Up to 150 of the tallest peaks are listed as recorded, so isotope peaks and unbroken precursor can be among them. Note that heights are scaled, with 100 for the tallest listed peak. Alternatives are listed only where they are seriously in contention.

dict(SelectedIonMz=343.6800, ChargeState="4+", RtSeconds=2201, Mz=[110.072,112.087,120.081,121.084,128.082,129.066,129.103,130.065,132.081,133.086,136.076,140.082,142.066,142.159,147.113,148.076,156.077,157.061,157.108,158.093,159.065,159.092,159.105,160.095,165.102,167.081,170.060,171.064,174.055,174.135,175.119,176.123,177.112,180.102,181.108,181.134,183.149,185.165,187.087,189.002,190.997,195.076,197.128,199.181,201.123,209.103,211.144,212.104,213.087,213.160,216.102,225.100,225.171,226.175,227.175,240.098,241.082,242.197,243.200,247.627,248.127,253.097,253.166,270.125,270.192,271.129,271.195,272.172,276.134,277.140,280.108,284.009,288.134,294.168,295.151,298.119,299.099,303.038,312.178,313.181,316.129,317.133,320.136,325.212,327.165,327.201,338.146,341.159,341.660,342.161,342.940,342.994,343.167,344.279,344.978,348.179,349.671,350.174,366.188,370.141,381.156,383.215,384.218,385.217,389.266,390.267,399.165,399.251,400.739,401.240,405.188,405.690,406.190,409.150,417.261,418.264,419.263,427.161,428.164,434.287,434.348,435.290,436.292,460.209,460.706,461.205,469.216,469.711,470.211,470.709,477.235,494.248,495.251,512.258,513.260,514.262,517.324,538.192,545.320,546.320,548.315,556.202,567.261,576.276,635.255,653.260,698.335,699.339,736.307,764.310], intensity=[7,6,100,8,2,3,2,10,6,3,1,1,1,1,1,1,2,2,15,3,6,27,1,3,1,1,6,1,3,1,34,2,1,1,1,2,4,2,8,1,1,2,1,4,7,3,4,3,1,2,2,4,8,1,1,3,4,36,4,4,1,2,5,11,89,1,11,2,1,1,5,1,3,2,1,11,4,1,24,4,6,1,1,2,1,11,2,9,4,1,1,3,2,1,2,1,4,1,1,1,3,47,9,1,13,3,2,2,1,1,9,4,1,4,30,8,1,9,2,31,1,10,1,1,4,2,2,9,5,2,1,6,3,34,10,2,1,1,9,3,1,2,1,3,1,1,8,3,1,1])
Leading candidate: RLFQEWEAHR, 99%
Modified residues: none
Molecular formula: C62H90N20O16
Calculated mass: 1370.6844 Da
Cleavages seen: 8 of 9
Protein match: Ribosome quality control complex subunit TCF25 (TCF25, Q9BQ70)
Taxon: Homo sapiens
Neutral mass: 1370.691 Da
Order not shown by the fragments: R1-L2
Peak identities: immonium H 110.072, immonium R-NH3 112.087, immonium F 120.081, immonium F isotope 121.084, y1-H2O 157.108, y1-NH3 158.093, immonium W 159.092, immonium W isotope 160.095, y1 175.119, y1 isotope 176.123, int. AH-CO 181.108, int. AH 209.103, a2 242.197, a2 isotope 243.200, y4-H2O²⁺ 247.627, y4-H2O²⁺ isotope 248.127, b2-NH3 253.166, b2 270.192, b2 isotope 271.195, int. FQ 276.134, int. EW-CO 288.134, y2-H2O 294.168, y2-NH3 295.151, int. EW-H2O 298.119, y2 312.178, y2 isotope 313.181, int. EW 316.129, int. EW isotope 317.133, int. EAH-H2O 320.136, int. EAH 338.146, y5-NH3²⁺ 341.159, y5-NH3²⁺ isotope 341.660, y5-NH3²⁺ 2nd isotope 342.161, y5²⁺ 349.671, y5²⁺ isotope 350.174, y3-NH3 366.188, y3 383.215, y3 isotope 384.218, y3 2nd isotope 385.217, a3 389.266, a3 isotope 390.267, b3-H2O 399.251, y6-H2O²⁺ 405.188, y6-H2O²⁺ isotope 405.690, y6-H2O²⁺ 2nd isotope 406.190, b3 417.261, b3 isotope 418.264, b3 2nd isotope 419.263, y7-H2O²⁺ 469.216, y7-NH3²⁺ 469.711, y7-NH3²⁺ isotope 470.211, y7-NH3²⁺ 2nd isotope 470.709, y4-H2O 494.248, y4-H2O isotope 495.251, y4 512.258, y4 isotope 513.260, y4 2nd isotope 514.262, a4 517.324, b4 545.320, b4 isotope 546.320, y5 698.335, y5 isotope 699.339

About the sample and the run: The sample originates from Homo sapiens. Ions fragmented via HCD.